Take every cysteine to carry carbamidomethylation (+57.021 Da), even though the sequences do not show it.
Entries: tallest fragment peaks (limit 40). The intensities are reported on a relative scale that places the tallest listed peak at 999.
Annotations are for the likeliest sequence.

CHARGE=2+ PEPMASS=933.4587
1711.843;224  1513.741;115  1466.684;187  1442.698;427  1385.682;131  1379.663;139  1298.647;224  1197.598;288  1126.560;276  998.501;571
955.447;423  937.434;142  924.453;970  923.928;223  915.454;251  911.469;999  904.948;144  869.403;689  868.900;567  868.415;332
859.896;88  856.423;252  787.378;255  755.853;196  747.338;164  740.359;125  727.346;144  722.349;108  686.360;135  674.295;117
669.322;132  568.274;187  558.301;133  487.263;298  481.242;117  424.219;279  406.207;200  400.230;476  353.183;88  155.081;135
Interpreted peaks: 400.230 [y4] | 487.263 [y5 +S] | 558.301 [y6 +A] | 686.360 [y8 +GA] | 911.469 [y11 +PGA] | 998.501 [y12 +S] | 1126.560 [y13 +Q] | 1197.598 [y14 +A] | 1298.647 [y15 +T] | 1385.682 [y16 +S] | 1442.698 [y17 +G] | 1513.741 [y18 +A] | 1711.843 [y20 +PT] | 856.423 [y20++] | 904.948 [y21++ +P] | 155.081 [b2 +GP] | 353.183 [b4 +PT] | 424.219 [b5 +A] | 481.242 [b6 +G] | 568.274 [b7 +S] | 669.322 [b8 +T] | 740.359 [b9 +A] | 868.415 [b10 +Q] | 955.447 [b11 +S] | 1379.663 [b17] | 1466.684 [b18 +S] | 406.207 [b5-H2O] | 722.349 [b9-H2O] | 937.434 [b11-H2O] | 924.453 [p-H2O++]
ID: GPPTAGSTAQSPGAGAASPAGR
Confidence: 99%
Modifications: none; Chemical formula: C76H124N26O29; Intensity explained: 75%; Cleavages seen: 14 of 21

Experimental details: Experimental condition: run type: standard. Method used for fragmentation: HCD. The peptides are synthetic standards.